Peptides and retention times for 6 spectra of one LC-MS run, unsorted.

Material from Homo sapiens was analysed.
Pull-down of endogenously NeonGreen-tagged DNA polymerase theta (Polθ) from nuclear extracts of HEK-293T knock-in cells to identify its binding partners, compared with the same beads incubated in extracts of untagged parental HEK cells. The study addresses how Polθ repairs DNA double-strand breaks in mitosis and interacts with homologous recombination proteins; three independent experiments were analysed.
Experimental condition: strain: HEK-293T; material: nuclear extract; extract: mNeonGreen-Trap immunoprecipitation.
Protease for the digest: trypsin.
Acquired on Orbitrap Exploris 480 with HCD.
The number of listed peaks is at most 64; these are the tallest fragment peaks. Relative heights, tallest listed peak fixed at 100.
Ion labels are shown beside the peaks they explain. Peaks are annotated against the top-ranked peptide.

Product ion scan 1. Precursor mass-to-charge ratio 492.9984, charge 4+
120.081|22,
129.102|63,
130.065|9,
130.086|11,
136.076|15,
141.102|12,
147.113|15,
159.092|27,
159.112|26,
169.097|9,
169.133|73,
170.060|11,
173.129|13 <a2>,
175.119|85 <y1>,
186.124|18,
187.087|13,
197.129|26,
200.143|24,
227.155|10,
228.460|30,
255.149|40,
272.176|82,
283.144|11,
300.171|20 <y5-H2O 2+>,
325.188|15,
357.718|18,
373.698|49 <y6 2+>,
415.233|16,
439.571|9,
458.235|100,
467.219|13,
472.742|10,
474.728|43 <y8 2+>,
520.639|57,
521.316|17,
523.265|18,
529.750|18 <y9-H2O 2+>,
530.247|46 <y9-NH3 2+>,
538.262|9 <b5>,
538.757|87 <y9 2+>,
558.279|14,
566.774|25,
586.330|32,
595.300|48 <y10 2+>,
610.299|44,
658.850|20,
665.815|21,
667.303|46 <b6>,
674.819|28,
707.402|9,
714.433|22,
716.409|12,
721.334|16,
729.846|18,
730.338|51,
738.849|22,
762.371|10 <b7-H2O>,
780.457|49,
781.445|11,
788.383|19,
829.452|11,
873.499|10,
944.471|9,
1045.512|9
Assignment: SLHEAELLQSDERASQR
Estimated probability: 99%
Recorded at 35.3 min

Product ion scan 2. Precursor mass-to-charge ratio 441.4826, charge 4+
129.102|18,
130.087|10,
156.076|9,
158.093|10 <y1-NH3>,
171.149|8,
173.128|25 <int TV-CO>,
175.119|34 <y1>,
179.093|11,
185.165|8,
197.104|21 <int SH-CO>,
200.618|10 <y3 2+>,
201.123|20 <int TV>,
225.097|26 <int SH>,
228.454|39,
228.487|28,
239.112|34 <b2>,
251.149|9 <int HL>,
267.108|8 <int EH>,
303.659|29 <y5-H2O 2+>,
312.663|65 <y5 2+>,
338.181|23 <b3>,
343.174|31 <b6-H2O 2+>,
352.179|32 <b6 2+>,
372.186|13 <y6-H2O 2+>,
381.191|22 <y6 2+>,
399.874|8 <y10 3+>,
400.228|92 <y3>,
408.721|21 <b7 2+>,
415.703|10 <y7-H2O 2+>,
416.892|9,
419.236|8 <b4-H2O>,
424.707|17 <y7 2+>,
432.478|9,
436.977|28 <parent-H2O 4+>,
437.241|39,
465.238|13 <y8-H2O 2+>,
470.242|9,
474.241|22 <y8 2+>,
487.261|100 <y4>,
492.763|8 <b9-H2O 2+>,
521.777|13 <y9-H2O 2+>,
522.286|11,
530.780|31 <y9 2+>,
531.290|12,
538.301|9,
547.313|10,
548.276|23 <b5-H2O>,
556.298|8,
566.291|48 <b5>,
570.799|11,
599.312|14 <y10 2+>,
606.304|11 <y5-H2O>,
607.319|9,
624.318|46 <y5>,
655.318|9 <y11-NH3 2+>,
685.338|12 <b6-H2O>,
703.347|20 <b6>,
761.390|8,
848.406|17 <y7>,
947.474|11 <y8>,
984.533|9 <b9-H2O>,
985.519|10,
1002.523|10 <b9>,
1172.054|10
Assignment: HTVVEHLVSHHSPQR
Estimated probability: 99%
Recorded at 22.1 min

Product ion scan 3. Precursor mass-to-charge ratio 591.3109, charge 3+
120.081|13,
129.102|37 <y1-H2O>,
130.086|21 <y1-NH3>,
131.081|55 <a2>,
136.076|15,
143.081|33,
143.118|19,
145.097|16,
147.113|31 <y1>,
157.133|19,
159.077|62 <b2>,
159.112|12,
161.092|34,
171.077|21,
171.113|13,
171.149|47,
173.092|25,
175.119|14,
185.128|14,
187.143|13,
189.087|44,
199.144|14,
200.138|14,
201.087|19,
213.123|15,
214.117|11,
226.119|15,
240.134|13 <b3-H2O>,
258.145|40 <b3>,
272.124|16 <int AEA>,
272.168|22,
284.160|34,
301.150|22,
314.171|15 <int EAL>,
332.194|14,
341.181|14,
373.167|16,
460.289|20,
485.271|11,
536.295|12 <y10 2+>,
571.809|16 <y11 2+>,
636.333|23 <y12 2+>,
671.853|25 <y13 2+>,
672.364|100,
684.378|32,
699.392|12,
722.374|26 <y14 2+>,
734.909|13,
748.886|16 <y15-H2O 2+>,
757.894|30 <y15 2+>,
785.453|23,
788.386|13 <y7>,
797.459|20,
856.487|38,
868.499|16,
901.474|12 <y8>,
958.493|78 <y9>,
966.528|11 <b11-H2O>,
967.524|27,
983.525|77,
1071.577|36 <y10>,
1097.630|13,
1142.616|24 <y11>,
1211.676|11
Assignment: SAVATAEALGLDRPASDK
Estimated probability: 99%
Probable co-eluting peptide: STLASVNIQALPDKGQK/3 at m/z 590.66, with b2 189.09, y3 332.19, y4 460.29, y6 672.36, y7 785.45, y8 856.49, y10 1097.63, y11 1211.68
Recorded at 48.7 min

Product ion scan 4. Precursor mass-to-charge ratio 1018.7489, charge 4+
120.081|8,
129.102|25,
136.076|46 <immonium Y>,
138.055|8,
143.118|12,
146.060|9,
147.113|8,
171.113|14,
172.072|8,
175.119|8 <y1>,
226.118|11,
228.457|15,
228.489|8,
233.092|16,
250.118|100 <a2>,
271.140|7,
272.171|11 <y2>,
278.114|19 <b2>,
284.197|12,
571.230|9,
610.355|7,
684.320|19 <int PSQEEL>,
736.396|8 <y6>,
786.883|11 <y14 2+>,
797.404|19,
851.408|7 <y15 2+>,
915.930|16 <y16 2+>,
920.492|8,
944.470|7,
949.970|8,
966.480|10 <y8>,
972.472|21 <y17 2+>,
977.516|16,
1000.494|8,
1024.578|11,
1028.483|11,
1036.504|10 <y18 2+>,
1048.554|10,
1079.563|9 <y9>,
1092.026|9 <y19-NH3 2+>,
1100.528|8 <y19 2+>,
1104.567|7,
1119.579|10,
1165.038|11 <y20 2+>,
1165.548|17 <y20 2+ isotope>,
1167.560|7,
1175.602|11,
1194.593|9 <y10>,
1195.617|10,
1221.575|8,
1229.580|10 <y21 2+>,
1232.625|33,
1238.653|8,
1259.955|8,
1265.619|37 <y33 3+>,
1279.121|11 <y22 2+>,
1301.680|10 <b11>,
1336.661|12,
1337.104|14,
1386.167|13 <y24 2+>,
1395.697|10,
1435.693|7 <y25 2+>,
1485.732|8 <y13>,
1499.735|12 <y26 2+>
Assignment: NYPSQEELIKVVDVEEQQLEESGPHDLTETSYLPR
Estimated probability: 99%
Recorded at 88.9 min

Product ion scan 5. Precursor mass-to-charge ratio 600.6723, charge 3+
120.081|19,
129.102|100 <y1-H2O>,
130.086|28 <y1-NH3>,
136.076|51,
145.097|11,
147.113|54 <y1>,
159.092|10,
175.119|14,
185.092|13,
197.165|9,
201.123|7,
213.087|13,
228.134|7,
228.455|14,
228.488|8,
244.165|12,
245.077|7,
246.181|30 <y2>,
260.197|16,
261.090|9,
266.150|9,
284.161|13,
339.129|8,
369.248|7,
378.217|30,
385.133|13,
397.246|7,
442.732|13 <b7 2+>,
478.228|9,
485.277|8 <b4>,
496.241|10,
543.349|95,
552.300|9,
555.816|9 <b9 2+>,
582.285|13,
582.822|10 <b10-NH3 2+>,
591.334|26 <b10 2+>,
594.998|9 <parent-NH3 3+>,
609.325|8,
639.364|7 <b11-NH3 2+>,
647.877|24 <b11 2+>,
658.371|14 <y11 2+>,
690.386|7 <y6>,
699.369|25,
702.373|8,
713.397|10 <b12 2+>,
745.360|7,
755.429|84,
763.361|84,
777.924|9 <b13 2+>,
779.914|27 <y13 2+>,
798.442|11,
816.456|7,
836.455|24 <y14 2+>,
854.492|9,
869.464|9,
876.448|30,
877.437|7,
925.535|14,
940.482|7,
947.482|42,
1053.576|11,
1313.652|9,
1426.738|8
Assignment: KLNEQRDILALMEVK
Estimated probability: 99%
Recorded at 60.1 min

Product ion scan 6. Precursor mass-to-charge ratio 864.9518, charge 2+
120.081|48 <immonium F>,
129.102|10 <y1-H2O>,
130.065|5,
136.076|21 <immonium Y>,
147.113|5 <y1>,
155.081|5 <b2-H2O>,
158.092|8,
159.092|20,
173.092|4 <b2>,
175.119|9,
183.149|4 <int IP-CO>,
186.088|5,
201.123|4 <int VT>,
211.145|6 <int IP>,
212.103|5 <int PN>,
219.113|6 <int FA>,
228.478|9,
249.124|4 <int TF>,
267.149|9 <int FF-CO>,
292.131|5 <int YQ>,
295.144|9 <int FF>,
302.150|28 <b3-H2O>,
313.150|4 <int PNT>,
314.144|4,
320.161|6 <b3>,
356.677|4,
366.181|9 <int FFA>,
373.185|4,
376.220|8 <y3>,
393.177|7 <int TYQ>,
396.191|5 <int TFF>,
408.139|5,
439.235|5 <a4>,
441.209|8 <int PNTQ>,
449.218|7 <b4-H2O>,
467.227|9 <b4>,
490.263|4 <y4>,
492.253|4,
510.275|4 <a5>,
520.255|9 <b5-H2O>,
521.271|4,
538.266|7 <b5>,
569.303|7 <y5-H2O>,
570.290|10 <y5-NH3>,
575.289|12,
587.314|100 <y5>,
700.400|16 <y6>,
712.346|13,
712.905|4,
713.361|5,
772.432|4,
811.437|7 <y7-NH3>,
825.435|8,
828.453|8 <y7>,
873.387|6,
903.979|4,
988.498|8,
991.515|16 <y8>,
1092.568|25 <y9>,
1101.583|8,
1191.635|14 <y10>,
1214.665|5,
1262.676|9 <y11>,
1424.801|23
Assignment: ATFFAVTYQIPNTQK
Estimated probability: 99%
Probable co-eluting peptide: NAQGKDQMWYEDALASSHPIILYLHGNAGTR/4 at m/z 864.92, with y1 175.12, b2 186.09, b3 314.14, y6 575.29, y7 712.35, y8 825.44, b8 873.39, y9 988.50, y10 1101.58, y11 1214.67, y13 1424.80
Recorded at 72.5 min